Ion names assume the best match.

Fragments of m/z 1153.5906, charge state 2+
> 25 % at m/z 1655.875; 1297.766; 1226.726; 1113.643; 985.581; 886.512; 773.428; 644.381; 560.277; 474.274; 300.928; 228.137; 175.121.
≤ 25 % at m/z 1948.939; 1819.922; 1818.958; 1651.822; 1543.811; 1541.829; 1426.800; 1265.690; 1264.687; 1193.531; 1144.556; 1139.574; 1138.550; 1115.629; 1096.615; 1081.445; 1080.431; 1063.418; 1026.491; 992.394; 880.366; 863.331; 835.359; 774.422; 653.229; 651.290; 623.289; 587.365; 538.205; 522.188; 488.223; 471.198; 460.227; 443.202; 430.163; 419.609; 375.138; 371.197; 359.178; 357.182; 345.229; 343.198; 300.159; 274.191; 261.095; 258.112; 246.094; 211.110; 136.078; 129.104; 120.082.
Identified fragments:
175.121: y1 +R
274.191: y2 +V
345.229: y3 +A
474.274: y4 +E
587.365: y5 +L
644.381: y6 +G
773.428: y7 +E
886.512: y8 +L
985.581: y9 +V
1113.643: y10 +Q
1226.726: y11 +I
1297.766: y12 +A
1426.800: y13 +E
1541.829: y14 +D
1655.875: y15 +N
1818.958: y16 +Y
228.137: b2 +IN
359.178: b3 +M
488.223: b4 +E
651.290: b5 +Y
880.366: b7 +ND
1080.431: b9 +EA
1193.531: b10 +I
1096.615: y10-NH3
211.110: b2-NH3
471.198: b4-NH3
863.331: b7-NH3
1063.418: b9-NH3
460.227: a4
623.289: a5
246.094: internal NM
261.095: internal ME
300.159: internal LEG
371.197: internal GLEA
375.138: internal NME
430.163: internal NDEA
522.188: internal EYND
538.205: internal NMEY
136.078: immonium Y
Peptide: INMEYNDEAIQVLEGLEAVR
Match confidence: 0.99
Other candidates: none close
PTMs: none; Calculated mass: 2305.1260 Da; Intensity explained: 80%; Bonds covered: 18 of 19; Neutral mass: 2305.167 Da; Residues the ladder does not order: I1-N2

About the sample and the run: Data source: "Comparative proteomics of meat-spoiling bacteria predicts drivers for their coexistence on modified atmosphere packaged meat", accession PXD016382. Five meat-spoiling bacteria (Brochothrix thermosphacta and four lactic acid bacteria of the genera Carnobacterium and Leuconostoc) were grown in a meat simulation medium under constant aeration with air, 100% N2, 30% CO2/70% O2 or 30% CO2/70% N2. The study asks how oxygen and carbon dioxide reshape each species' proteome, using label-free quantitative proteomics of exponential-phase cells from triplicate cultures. Experimental condition: material: bacterial cells; medium: meat simulation medium; time: exponential growth phase. The proteins underwent trypsin digestion. MS instrument: Q Exactive HF-X | fragmentation: HCD.